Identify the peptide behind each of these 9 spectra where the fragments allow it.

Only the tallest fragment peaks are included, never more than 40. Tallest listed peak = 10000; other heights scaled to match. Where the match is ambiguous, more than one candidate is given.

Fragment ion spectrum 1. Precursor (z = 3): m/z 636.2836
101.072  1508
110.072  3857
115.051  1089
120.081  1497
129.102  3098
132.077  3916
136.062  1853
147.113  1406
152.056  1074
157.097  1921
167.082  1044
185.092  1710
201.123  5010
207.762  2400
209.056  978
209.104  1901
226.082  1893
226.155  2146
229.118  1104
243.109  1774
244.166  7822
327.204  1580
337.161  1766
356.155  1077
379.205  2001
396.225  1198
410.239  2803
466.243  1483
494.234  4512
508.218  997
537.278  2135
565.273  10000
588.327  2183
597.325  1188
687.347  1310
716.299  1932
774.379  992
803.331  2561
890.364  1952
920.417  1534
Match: DIQHAPGSNPSSGFST(ph)PK, highly likely, 90% or DIQHAPGSNPSSGFS(ph)TPK, less likely, 10%
The peaks do not settle the modification site.
Elemental formula: C78H120N23O31P | Theoretical neutral mass: 1905.8258 Da
Fragment matches (best match):
147.113 y1 +K
244.166 y2 +P
716.299 y6
803.331 y7 +S
890.364 y8 +S
229.118 b2 +DI
494.234 b4 +QH
565.273 b5 +A
920.417 b9
129.102 y1-H2O
226.155 y2-H2O
327.204 y3-H3PO4
201.123 a2
466.243 a4
537.278 a5
157.097 int. PS-CO
167.082 int. PS-H2O
185.092 int. PS
209.104 int. HA
337.161 int. QHA
356.155 int. PGSN
379.205 int. IQH
101.072 imm Q
110.072 imm H
120.081 imm F

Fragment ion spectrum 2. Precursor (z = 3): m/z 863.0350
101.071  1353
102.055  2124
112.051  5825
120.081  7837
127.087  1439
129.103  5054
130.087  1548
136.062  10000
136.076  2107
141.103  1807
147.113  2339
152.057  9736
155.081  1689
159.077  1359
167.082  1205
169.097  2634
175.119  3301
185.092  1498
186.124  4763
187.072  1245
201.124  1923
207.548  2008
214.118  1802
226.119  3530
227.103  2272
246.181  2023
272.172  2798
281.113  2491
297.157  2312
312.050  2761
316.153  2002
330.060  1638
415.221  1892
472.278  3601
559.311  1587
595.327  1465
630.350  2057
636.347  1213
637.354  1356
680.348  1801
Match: GVSAPSSTTGVDADDDESS(ph)VASPEVK, less likely, 25% or GVSAPSSTTGVDADDDES(ph)SVASPEVK, less likely, 20%
The peaks do not settle the modification site.
Fragment matches (best match):
147.113 y1 +K
246.181 y2 +V
472.278 y4 +PE
559.311 y5 +S
630.350 y6 +A
130.087 y1-NH3
226.119 b3-H2O
297.157 b4-H2O
129.103 a2
102.055 imm E

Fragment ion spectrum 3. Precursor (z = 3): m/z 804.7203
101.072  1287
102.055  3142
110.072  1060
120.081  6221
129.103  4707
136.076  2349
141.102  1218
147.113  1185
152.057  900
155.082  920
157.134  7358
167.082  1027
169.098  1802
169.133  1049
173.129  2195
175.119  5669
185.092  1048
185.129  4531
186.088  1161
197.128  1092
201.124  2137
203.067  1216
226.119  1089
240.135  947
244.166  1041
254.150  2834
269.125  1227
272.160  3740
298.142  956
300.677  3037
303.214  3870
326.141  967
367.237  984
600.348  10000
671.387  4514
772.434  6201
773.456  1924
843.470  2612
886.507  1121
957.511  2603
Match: ALSLASTKGGSS(ph)DAENATAPAEKR, less likely, 35% or ALSLASTKGGS(ph)SDAENATAPAEKR, less likely, 25% or ALSLAS(ph)TKGGSSDAENATAPAEKR, less likely, 20% or ALSLAST(ph)KGGSSDAENATAPAEKR, less likely, 10%
The peaks do not settle the modification site.
Fragment matches (best match):
175.119 y1 +R
303.214 y2 +K
600.348 y5 +PAE
300.677 y5^2
671.387 y6 +A
772.434 y7 +T
843.470 y8 +A
957.511 y9 +N
185.129 b2 +AL
272.160 b3 +S
886.507 b10
254.150 b3-H2O
367.237 b4-H2O
157.134 a2
244.166 a3
141.102 int. AP-CO
169.098 int. AP
173.129 int. LS-CO
186.088 int. NA
201.124 int. LS
240.135 int. APA
298.142 int. PAE
102.055 imm E

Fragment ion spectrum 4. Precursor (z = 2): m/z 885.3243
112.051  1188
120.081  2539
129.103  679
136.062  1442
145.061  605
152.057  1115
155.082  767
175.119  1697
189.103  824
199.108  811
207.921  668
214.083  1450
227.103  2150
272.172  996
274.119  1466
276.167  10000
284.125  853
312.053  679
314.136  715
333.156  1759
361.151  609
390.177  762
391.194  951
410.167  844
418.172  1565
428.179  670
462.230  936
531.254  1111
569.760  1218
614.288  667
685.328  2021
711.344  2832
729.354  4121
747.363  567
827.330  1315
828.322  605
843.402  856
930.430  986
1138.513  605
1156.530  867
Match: SGS(ph)FGPESNPTS(ph)ADTR, highly likely, 85% or S(ph)GSFGPESNPTS(ph)ADTR, less likely, 10%
The peaks do not settle the modification site.
Elemental formula: C65H102N20O34P2 | Theoretical neutral mass: 1768.6343 Da
Fragment matches (best match):
175.119 y1 +R
276.167 y2 +T
391.194 y3 +D
462.230 y4 +A
827.330 y7 +PTS(ph)
145.061 b2 +SG
531.254 y5-H3PO4
729.354 y7-H3PO4
843.402 y8-H3PO4
930.430 y9-H3PO4
1156.530 y11-H3PO4
214.083 b3-H3PO4
361.151 b4-H3PO4
418.172 b5-H3PO4
155.082 int. GP
199.108 int. PT
227.103 int. PE
284.125 int. GPE
314.136 int. PES
428.179 int. PESN
120.081 imm F

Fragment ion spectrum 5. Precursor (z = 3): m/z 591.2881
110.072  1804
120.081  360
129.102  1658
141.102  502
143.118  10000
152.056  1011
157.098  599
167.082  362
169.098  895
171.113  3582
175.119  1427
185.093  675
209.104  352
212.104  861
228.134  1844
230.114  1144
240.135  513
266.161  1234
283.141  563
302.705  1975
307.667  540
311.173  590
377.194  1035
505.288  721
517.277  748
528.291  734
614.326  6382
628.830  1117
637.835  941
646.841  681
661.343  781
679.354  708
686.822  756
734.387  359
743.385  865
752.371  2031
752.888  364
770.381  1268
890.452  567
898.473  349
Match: AVGATPAAHKSS(ph)PPSASR, more likely than not, 75% or AVGATPAAHKS(ph)SPPSASR, less likely, 15%
The peaks do not settle the modification site.
Fragment matches (best match):
175.119 y1 +R
517.277 y5
614.326 y6 +P
307.667 y6^2
686.822 y13^2
171.113 b2 +AV
228.134 b3 +G
770.381 y8-H3PO4
898.473 y9-H3PO4
637.835 y13-H3PO4^2
143.118 a2
129.102 int. VG-CO
141.102 int. PA-CO
157.098 int. VG
167.082 int. PS-H2O
169.098 int. PA
185.093 int. PS
209.104 int. AH
212.104 int. GAT-H2O
230.114 int. GAT
240.135 int. PAA
266.161 int. HK
377.194 int. PAAH
505.288 int. PAAHK
110.072 imm H

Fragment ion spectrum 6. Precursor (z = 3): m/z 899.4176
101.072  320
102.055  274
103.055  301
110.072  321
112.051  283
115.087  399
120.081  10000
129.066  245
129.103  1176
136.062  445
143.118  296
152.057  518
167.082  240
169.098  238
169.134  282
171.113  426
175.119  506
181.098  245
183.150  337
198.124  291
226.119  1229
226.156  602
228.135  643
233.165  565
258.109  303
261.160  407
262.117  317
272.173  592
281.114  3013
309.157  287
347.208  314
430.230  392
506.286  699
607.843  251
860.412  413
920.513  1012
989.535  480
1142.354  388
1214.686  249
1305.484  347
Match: SST(ph)PQMGGISGTSIPKS(ph)PGFLPHPR, less likely, 30% or S(ph)STPQMGGISGTSIPKS(ph)PGFLPHPR, less likely, 25% or SS(ph)TPQMGGISGTSIPKS(ph)PGFLPHPR, less likely, 20% or SSTPQMGGIS(ph)GTSIPKS(ph)PGFLPHPR, less likely, 5%
The peaks do not settle the modification site.
Fragment matches (best match):
175.119 y1 +R
272.173 y2 +P
506.286 y4 +PH
920.513 y8
989.535 y9-H3PO4
1214.686 y11-H3PO4
607.843 y11-H3PO4^2
258.109 b3-H3PO4
143.118 int. GI-CO
171.113 int. GI
198.124 int. PQ-CO
226.119 int. PQ
226.156 int. PK
228.135 int. GGI
233.165 int. FL-CO
261.160 int. FL
101.072 imm Q
110.072 imm H
120.081 imm F

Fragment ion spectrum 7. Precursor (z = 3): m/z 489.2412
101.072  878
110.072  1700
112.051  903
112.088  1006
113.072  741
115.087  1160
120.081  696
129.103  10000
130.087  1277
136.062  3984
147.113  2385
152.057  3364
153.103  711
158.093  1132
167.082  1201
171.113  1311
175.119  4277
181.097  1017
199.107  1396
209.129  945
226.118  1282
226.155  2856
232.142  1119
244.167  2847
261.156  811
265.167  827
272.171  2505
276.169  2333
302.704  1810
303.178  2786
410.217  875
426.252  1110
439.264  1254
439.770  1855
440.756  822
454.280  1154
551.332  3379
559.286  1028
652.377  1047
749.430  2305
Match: KIAPTNTT(ph)PTEGR, more likely than not, 70% or KIAPTNT(ph)TPTEGR, less likely, 15% or KIAPT(ph)NTTPTEGR, less likely, 5%
The peaks do not settle the modification site.
Fragment matches (best match):
175.119 y1 +R
232.142 y2 +G
181.097 y3^2 +E
559.286 y5 +PT
158.093 y1-NH3
112.088 imm R-NH3

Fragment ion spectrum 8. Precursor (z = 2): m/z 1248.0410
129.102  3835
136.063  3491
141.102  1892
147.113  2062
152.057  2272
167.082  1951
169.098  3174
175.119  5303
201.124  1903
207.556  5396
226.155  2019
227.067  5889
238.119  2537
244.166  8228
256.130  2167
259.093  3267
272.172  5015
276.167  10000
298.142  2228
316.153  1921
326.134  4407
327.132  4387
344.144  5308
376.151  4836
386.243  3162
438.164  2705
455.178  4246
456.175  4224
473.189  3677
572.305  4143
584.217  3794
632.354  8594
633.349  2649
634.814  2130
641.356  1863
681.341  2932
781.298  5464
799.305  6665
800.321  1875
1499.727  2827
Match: (ac)-S(ph)DVEENTVPASEEVEVSADAAPK, about even, 55% or (ac)-SDVEENT(ph)VPASEEVEVSADAAPK, less likely, 30%
The peaks do not settle the modification site.
Fragment matches (best match):
147.113 y1 +K
244.166 y2 +P
386.243 y4 +AA
572.305 y6 +AD
1499.727 y15
129.102 y1-H2O
226.155 y2-H2O
227.067 b2-H3PO4
326.134 b3-H3PO4
455.178 b4-H3PO4
584.217 b5-H3PO4
799.305 b7-H3PO4
238.119 int. PAS-H2O
256.130 int. PAS
298.142 int. EVS-H2O
316.153 int. EVS
344.144 int. DVE
473.189 int. DVEE

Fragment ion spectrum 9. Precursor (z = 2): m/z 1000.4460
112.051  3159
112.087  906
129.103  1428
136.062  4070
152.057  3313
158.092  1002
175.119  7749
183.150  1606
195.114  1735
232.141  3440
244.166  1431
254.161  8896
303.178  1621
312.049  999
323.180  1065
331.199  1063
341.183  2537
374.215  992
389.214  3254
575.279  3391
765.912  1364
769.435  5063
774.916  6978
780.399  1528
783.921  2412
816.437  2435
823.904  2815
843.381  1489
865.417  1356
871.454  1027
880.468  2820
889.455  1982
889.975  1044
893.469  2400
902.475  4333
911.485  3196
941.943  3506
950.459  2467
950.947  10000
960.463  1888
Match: ATT(ph)PGLTGRES(ph)PQAVAGAR, more likely than not, 80% or ATT(ph)PGLT(ph)GRESPQAVAGAR, less likely, 5%
The peaks do not settle the modification site.
Fragment matches (best match):
175.119 y1 +R
303.178 y3 +GA
374.215 y4 +A
769.435 y8
823.904 y16^2
158.092 y1-NH3
774.916 y16-H3PO4^2
865.417 y17-H3PO4^2
112.087 imm R-NH3

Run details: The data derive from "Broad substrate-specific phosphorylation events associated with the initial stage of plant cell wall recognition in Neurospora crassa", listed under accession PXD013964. Sample origin: Neurospora crassa. enzyme=trypsin. Note that the instrument was Q Exactive.